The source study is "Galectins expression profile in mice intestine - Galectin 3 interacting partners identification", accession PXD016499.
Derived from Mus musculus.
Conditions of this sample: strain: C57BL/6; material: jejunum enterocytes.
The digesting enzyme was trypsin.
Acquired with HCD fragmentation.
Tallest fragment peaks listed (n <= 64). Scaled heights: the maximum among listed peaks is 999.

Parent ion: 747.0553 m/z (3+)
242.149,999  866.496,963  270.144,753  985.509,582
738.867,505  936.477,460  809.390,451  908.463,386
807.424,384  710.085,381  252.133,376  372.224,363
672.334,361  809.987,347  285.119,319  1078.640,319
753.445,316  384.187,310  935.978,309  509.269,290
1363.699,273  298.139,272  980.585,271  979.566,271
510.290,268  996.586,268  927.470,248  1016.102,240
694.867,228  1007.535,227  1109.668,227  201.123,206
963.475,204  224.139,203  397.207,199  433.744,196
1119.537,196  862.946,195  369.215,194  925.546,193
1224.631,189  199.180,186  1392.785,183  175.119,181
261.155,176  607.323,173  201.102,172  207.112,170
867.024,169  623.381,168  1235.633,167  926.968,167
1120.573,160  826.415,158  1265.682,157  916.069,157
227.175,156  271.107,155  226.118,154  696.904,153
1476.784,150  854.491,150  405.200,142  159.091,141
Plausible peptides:
#1 [Acetyl]-NLVEQHIQDIVVHYTFNK, probability 0.70
Marked peaks: {"a2": 242.149, "b2-H2O": 252.133, "y2": 261.155, "b2": 270.144, "b3": 369.215, "y6^2": 405.200, "y4": 509.269, "y5": 672.334, "y13^2": 807.424, "y6": 809.390, "y14-NH3^2": 862.946, "y7": 908.463, "y15-H2O^2": 926.968, "y15-NH3^2": 927.470, "y15^2": 935.978, "y15^2 iso1": 936.477, "y16^2": 985.509, "y8": 1007.535, "b9": 1119.537, "y10": 1235.633, "y11": 1363.699, "y12": 1476.784}